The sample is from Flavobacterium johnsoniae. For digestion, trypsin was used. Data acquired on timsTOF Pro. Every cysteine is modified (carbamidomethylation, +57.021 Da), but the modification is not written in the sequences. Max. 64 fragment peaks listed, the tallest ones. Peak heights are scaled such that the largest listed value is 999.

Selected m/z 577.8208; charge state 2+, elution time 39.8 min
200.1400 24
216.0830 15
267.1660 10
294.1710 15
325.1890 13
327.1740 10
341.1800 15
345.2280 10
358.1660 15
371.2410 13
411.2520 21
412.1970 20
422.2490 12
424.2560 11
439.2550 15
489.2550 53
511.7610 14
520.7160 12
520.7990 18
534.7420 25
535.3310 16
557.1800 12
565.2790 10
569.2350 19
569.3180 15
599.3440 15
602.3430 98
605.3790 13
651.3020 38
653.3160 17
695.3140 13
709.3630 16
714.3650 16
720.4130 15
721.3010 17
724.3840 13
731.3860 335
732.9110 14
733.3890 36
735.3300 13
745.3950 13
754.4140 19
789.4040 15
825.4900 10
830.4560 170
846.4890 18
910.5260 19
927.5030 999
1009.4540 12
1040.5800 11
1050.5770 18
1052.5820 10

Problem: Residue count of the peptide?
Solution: 9 residues long.

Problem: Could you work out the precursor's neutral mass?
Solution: Mass (neutral) 1153.627 Da, computed as (m/z − 1.00728) × 2.

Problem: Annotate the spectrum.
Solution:
  489.2550 y3
  602.3430 y4
  731.3860 y5
  830.4560 y6
  927.5030 y7
  1040.5800 y8
  520.7990 y8(2+)
  325.1890 b3
  424.2560 b4
  714.3650 y5-NH3
  200.1400 a2
  439.2550 int LPVE

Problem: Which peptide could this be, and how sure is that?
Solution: NLPVEIWQR (prob. 99%)

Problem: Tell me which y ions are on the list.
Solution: y3, y4, y5, y6, y7 and y8.

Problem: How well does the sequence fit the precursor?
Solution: Calculated m/z 577.8195 implies an error of +2.3 ppm.